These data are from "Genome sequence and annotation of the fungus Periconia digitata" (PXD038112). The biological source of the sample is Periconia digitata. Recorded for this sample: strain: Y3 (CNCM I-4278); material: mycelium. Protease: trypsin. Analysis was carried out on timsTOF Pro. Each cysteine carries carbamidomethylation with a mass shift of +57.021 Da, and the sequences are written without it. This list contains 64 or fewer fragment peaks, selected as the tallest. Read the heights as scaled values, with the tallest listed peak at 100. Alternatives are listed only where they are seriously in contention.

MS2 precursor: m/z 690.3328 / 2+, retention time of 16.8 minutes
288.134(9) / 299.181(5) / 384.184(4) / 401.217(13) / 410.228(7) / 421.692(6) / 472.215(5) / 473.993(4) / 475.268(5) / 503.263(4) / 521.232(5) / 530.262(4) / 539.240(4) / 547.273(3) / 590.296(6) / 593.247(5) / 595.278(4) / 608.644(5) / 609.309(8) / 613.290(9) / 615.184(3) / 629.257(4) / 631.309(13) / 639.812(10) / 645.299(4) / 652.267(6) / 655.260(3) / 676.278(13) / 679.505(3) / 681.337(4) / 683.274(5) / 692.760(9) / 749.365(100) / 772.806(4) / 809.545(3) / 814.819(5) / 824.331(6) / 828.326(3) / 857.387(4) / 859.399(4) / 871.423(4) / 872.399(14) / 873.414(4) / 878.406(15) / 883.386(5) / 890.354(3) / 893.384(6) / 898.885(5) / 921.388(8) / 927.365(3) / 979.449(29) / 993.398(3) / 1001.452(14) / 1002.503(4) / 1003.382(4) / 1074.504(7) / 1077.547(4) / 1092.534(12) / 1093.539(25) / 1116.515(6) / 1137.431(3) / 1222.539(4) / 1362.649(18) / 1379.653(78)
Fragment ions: 749.365 [y6+]; 878.406 [y7+]; 979.449 [y8+]; 1092.534 [y9+]; 639.812 [y10++]; 288.134 [b2+]; 401.217 [b3+]; 631.309 [b5+]; 857.387 [b7+]; 613.290 [b5-H2O+]; 681.337 [precursor-H2O++]; 530.262 [internal WLTE]
Suggested sequence: TWLTEPENPHR
Confidence in the match: 99%
Runners-up: nothing close
Modifications: none
Calculated mass: 1378.6630 Da
Mass error: -8.6 ppm
Explained intensity: 37%
Backbone bonds with an ion: 6 of 10
Source protein: Carrier domain-containing protein (PDIGIT_LOCUS15739, A0A9W4XVL8)
Protein positions: 5806-5816
Organism: Periconia digitata
Observed mass: 1378.651 Da